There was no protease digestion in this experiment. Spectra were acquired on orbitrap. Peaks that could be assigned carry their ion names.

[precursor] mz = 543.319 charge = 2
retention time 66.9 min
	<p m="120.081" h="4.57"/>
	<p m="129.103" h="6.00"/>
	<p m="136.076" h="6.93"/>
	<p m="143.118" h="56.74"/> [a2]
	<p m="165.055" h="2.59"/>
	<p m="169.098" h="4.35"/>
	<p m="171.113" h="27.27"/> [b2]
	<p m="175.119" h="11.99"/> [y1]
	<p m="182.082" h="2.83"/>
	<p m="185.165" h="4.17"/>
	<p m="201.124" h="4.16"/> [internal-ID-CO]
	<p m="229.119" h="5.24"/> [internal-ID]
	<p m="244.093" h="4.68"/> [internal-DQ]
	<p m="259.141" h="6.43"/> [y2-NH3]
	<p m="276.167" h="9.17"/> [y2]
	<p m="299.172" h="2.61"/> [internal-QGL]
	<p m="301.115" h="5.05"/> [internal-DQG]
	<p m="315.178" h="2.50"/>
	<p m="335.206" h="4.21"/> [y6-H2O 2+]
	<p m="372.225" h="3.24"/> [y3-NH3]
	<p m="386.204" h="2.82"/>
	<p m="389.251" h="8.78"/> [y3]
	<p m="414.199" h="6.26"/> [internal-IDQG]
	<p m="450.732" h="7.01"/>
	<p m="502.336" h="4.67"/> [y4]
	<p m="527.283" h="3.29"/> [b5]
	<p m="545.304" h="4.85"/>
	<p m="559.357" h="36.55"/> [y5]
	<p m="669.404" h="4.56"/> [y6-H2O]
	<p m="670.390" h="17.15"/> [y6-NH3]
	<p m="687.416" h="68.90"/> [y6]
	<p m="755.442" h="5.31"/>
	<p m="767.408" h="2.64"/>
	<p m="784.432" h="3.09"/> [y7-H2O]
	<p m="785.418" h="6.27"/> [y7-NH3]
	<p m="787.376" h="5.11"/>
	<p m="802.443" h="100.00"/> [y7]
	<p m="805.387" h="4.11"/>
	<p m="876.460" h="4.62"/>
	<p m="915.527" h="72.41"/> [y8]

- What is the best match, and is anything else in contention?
  AVIDQGLITR
Estimated confidence: 0.99
Alternatives: n/a

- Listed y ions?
  y1, y2, y3, y4, y5, y6, y7 and y8.